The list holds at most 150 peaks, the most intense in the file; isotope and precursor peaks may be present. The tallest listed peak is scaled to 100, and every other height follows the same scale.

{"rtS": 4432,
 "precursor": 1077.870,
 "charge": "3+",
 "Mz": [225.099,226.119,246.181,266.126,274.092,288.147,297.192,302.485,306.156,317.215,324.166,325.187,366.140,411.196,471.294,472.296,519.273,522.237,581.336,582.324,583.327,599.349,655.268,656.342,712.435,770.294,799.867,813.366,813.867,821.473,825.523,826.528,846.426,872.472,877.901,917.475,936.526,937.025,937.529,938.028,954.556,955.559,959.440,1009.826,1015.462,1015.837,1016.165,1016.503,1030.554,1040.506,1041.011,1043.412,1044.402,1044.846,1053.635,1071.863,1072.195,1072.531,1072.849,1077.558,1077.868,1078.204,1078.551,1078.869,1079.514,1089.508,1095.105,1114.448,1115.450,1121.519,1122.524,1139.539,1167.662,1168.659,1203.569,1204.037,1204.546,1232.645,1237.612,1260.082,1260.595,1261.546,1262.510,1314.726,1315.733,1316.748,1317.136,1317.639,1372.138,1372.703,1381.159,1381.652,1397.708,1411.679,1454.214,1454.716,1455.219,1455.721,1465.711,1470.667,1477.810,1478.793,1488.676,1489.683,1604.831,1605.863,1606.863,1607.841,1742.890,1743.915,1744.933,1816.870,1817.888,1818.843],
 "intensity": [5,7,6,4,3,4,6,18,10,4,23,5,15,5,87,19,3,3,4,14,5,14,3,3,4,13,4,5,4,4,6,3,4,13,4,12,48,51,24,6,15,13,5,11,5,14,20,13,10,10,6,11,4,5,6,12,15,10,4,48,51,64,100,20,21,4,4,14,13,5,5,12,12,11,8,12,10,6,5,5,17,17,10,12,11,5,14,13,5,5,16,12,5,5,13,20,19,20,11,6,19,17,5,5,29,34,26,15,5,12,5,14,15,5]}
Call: VSHSEDDC(cam)LAFKVHQ(deam)YFNVELIQPGAVK - 85% / VSHSEDDC(cam)LAFKVHQYFNVELIQPGAVK at M+1 - 10%
The extra dalton could be deamidation or an isotope peak.
Formula: C145H219N37O45S
Share of listed intensity explained: 48%
Backbone bonds with an ion: 21 of 27
Source protein: Complement C3 (C3, P01024)
Neutral mass: 3230.588 Da
Ion assignments under the best match: 225.099 int(SH), 226.119 int(QP), 246.181 y2, 306.156 b3-H2O, 317.215 y3, 324.166 b3, 325.187 int(PGAV), 411.196 b4, 471.294 y5, 472.296 y5 isotope, 522.237 b5-H2O, 582.324 y6-NH3, 583.327 y6-NH3 isotope, 599.349 y6, 655.268 b6, 712.435 y7, 770.294 b7, 813.366 b14++, 813.867 b14++ isotope, 825.523 y8, 826.528 y8 isotope, 872.472 y15++, 877.901 b15++, 954.556 y9, 955.559 y9 isotope, 959.440 b16++, 1015.837 y26+++, 1016.165 y26+++ isotope, 1016.503 y26+++ 2nd isotope, 1043.412 b9, 1044.846 y27+++, 1053.635 y10, 1071.863 prec-H2O+++, 1072.195 prec-H2O+++ isotope, 1072.531 prec-H2O+++ 2nd isotope, 1077.868 prec+++, 1078.204 prec+++ isotope, 1095.105 y19++, 1114.448 b10, 1115.450 b10 isotope, 1167.662 y11, 1168.659 y11 isotope, 1204.037 b20++, 1204.546 b20++ isotope, 1260.595 b21++, 1314.726 y12, 1315.733 y12 isotope, 1316.748 y12 2nd isotope, 1317.136 b22++, 1317.639 b22++ isotope, 1372.138 b23-H2O++, 1381.159 b23++, 1381.652 b23++ isotope, 1470.667 b13-H2O, 1477.810 y13, 1488.676 b13, 1489.683 b13 isotope, 1743.915 y15

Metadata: The biological source of the sample is Homo sapiens. Sample details: material: depleted plasma; time: baseline; treatment: none (pre-treatment); clinical group: axial spondyloarthritis, non-responder. The digest was prepared with trypsin. Run on Q Exactive HF.